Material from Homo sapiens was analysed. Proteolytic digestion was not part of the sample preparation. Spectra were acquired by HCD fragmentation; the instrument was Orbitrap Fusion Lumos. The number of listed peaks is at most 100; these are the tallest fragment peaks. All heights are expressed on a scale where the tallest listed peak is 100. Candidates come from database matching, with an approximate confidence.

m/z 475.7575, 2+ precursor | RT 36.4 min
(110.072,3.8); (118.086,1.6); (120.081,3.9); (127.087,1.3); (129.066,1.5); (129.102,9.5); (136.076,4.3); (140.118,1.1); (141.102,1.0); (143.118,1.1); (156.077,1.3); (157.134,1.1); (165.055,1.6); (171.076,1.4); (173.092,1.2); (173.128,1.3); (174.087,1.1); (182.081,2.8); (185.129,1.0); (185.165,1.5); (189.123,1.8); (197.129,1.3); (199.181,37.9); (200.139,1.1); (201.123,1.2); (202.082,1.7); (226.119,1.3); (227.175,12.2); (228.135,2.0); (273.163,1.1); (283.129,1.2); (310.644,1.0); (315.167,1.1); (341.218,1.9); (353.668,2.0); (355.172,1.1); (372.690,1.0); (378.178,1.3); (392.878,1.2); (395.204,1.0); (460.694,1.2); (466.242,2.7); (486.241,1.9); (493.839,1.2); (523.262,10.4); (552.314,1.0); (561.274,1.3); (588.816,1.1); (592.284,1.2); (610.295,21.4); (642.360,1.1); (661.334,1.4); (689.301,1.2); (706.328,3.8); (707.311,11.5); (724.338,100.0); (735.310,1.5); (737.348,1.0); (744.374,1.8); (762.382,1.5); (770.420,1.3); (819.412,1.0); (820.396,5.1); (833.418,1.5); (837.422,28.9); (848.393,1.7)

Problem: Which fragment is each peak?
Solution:
182.081,y1 +Y
395.204,y3 +RG
466.242,y4 +A
523.262,y5 +G
610.295,y6 +S
724.338,y7 +N
837.422,y8 +L
227.175,b2 +IL
341.218,b3 +N
378.178,y3-NH3
592.284,y6-H2O
706.328,y7-H2O
707.311,y7-NH3
353.668,y7-H2O 2+
819.412,y8-H2O
820.396,y8-NH3
199.181,a2
129.066,int GA
174.087,int NS-CO
200.139,int LN-CO
202.082,int NS
228.135,int LN
315.167,int LNS
136.076,imm. Y

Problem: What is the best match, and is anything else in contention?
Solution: ILNSGARGY
Estimated probability: 99%

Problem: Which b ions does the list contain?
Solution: b2 and b3.

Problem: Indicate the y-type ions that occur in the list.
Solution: y1, y3, y4, y5, y6, y7 and y8.

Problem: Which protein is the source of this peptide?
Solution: Melanoma-associated antigen H1 (MAGEH1, Q9H213), residues 208 to 216.

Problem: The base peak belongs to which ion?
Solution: m/z 724.338: y7, the last 7 residues (NSGARGY), charge 1+.